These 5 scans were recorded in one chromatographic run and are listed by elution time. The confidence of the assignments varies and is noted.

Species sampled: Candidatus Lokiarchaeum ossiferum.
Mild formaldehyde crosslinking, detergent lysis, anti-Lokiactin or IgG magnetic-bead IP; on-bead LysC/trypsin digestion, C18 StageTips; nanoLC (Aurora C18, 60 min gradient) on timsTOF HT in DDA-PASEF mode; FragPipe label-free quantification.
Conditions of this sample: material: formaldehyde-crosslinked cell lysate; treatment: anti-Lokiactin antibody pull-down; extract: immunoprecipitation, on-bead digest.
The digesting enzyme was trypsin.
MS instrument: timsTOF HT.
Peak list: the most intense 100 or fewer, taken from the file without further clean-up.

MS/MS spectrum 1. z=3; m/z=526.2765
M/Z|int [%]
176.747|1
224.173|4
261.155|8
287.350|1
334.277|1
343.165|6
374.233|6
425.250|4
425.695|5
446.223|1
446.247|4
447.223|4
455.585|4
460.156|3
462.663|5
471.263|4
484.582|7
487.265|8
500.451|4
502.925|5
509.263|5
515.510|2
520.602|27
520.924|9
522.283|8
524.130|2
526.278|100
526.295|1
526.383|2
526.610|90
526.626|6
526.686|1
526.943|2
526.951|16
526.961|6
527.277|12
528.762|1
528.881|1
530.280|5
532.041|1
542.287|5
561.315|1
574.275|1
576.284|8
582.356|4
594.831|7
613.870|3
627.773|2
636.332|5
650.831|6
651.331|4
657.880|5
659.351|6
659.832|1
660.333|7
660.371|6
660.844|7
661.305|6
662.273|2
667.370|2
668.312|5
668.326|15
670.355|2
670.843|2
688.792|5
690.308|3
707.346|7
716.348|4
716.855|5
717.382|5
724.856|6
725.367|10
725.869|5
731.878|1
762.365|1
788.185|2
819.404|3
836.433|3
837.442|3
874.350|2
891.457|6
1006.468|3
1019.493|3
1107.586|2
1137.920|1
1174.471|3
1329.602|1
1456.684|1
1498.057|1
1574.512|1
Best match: none found

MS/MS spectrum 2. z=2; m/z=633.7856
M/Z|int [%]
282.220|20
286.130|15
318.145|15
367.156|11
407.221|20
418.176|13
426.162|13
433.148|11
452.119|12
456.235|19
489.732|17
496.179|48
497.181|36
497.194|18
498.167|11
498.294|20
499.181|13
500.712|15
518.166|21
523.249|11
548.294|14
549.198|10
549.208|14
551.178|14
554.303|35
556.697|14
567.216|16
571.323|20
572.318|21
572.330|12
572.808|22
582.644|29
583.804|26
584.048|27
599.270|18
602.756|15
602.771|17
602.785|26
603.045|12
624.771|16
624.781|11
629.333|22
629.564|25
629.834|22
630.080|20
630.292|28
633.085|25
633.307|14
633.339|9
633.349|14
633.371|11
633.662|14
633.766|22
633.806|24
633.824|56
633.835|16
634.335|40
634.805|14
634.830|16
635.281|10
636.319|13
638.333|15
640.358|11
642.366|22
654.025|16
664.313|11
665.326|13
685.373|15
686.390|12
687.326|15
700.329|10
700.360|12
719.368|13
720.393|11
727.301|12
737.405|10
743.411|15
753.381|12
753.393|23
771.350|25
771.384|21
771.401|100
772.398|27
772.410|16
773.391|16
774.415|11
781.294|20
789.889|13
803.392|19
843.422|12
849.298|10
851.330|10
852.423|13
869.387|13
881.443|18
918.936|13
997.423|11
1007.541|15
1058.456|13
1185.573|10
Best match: unassigned

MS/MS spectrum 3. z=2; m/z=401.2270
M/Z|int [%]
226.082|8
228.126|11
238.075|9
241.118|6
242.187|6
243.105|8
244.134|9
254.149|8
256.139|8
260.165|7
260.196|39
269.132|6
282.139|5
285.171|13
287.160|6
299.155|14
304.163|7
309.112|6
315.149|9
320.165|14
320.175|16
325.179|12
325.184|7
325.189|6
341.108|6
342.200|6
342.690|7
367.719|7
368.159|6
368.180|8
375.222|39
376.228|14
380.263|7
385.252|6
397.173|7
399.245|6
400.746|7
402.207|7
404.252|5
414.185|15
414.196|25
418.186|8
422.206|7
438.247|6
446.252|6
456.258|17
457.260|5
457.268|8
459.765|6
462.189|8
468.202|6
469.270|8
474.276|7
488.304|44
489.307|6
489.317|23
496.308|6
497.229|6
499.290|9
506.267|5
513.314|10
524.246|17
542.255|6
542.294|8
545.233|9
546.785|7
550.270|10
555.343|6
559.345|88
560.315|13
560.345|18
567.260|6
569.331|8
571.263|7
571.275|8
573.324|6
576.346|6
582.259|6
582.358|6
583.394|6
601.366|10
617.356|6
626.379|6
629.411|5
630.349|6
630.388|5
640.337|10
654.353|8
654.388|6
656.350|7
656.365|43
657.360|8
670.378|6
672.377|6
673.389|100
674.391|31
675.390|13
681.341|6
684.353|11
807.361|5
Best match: GANALDIK (75%)
Interpreted peaks:
226.082,b3-NH3
242.187,y2-H2O
243.105,b3
260.196,y2
342.200,internal LDI
375.222,y3
376.228,y3 isotope
414.196,internal NALD
488.304,y4
489.307,y4 isotope
524.246,b6-H2O
542.255,b6
559.345,y5
560.345,y5 isotope
656.365,y6-NH3
673.389,y6
674.391,y6 isotope
675.390,y6 2nd isotope

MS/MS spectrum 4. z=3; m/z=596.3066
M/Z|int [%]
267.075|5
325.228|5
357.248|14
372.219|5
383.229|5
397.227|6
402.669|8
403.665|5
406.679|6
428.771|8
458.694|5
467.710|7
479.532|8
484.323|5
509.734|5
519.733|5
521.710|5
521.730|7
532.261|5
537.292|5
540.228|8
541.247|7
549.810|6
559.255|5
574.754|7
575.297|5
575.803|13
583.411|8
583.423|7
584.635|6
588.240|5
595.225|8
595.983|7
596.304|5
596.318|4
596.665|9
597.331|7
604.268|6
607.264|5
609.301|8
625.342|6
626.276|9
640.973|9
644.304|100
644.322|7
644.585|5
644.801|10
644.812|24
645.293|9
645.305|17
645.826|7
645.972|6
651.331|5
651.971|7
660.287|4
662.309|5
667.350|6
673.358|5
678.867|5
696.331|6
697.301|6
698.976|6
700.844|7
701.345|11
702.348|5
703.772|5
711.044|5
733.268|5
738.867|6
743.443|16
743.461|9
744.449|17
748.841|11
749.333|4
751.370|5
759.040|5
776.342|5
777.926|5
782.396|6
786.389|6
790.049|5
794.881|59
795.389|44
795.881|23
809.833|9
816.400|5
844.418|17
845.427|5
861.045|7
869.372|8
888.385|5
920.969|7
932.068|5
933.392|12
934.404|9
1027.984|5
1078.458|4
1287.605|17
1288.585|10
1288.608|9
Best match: unknown

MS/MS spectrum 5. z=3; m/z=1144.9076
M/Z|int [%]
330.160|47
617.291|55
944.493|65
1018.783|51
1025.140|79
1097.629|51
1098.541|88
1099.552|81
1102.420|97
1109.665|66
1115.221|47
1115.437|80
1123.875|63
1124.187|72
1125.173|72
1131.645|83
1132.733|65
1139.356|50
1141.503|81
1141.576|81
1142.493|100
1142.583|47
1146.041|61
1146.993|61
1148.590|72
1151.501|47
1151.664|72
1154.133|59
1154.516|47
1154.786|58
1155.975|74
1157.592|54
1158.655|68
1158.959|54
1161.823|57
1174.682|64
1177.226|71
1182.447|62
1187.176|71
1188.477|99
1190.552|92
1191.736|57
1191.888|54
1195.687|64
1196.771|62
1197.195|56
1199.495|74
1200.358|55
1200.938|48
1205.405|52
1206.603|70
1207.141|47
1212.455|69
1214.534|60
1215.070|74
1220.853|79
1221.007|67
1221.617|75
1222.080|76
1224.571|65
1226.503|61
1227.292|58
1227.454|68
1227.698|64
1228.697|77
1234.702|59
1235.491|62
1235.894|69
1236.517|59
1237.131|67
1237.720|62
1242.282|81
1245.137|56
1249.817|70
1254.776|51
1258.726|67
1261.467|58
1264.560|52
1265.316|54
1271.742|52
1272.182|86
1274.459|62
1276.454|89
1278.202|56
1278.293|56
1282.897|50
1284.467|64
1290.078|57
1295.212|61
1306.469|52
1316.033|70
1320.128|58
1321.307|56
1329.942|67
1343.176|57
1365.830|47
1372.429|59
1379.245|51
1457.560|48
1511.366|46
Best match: unknown